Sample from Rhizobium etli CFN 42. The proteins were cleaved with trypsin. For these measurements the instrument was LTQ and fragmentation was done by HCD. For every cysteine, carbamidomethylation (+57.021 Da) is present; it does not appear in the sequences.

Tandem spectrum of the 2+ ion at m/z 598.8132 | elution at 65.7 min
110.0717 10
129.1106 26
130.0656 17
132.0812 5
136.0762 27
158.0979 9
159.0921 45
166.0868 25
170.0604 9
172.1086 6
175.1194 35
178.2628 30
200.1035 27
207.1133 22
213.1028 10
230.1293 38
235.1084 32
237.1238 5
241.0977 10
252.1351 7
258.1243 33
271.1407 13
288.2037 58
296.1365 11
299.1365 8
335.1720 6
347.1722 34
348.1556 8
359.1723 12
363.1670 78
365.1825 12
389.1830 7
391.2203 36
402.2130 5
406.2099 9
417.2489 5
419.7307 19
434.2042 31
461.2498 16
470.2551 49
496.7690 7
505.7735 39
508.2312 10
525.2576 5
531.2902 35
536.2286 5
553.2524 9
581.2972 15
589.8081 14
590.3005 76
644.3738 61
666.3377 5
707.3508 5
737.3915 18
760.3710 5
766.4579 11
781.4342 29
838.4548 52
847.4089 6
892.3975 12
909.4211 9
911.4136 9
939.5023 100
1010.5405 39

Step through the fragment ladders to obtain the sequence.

Precursor m/z 598.8132 at 2+ works out to 1195.612 Da neutral mass.

For the y series, read from the C-terminus and start from water plus a proton (19.018):
y1 175.1194: +156.1016 = R
y2 288.2037: +113.0843 = L/I
y3 417.2489: +129.0452 = E
y4 531.2902: +114.0413 = N
y5 644.3738: +113.0836 = L/I
y6 781.4342: +137.0604 = H
y7 838.4548: +57.0206 = G
y8 939.5023: +101.0475 = T
y9 1010.5405: +71.0382 = A
The whole peptide (MH+) lies 186.08 above the last y ion, matching W

b ions read from the N-terminal end; the starting point is a proton (1.007):
b2 258.1243: +257.1170 = possibly A + W, or E + Q
b3 359.1723: +101.0480 = T
b5 553.2524: +194.0801 = possibly G + H
b6 666.3377: +113.0853 = L/I
b8 909.4211: +243.0834 = possibly D + Q, or E + N, or G + W
Remainder from the last b ion to MH+ minus water: 269.19 = possibly L/I + R

Peptide match WATGHLNELR; calc. mass 1195.610 Da. Telling L from I takes more than these masses.

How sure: firm, 99%
Assigned peaks:
* 939.5023 = y8+
* 590.3005 = prec-NH3++
* 644.3738 = y5+
* 288.2037 = y2+
* 838.4548 = y7+
* 470.2551 = y8++
* 159.0921 = imm. W
* 505.7735 = y9++
* 1010.5405 = y9+
* 230.1293 = a2+
* 391.2203 = y6++
* 175.1194 = y1+
* 531.2902 = y4+
* 258.1243 = b2+
* 781.4342 = y6+
* 419.7307 = y7++
* 461.2498 = y8-H2O++
* 589.8081 = prec-H2O++
* 892.3975 = b8-NH3+
* 359.1723 = b3+
* 296.1365 = internal-TGH
* 110.0717 = imm. H
* 553.2524 = b5+
* 909.4211 = b8+
* 496.7690 = y9-H2O++
* 525.2576 = a5+
* 666.3377 = b6+
* 417.2489 = y3+